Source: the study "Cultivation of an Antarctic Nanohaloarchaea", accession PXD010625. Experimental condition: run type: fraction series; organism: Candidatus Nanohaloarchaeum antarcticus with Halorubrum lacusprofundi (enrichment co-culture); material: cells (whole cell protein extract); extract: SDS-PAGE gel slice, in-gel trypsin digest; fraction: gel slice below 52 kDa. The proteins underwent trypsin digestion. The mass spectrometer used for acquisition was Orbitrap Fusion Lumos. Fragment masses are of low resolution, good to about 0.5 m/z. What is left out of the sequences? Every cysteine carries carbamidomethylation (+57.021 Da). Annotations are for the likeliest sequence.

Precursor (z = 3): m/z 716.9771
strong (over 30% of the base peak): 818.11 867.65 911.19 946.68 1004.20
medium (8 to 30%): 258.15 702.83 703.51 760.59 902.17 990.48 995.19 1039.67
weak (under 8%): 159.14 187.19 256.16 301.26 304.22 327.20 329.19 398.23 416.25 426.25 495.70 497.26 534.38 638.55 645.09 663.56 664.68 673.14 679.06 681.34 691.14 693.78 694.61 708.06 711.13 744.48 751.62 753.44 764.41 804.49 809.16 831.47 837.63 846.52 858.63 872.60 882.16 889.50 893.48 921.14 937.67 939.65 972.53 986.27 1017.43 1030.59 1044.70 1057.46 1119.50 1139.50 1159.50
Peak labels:
304.22: y2
534.38: y4
764.41: y6
893.48: y7
990.48: y8
1119.50: y9
638.55: y10²⁺
702.83: y11²⁺
760.59: y12²⁺
818.11: y13²⁺
867.65: y14²⁺
911.19: y15²⁺
946.68: y16²⁺
1004.20: y17²⁺
1039.67: y18²⁺
258.15: b3
329.19: b4
1159.50: b11
902.17: y15-H2O²⁺
995.19: y17-H2O²⁺
398.23: b5-H2O
Candidate sequences:
* AADASVDDEREPETETERE, probability 0.99
PTMs: none | Precursor error: +0.2 ppm | Intensity explained: 81% | Bonds covered: 15 of 18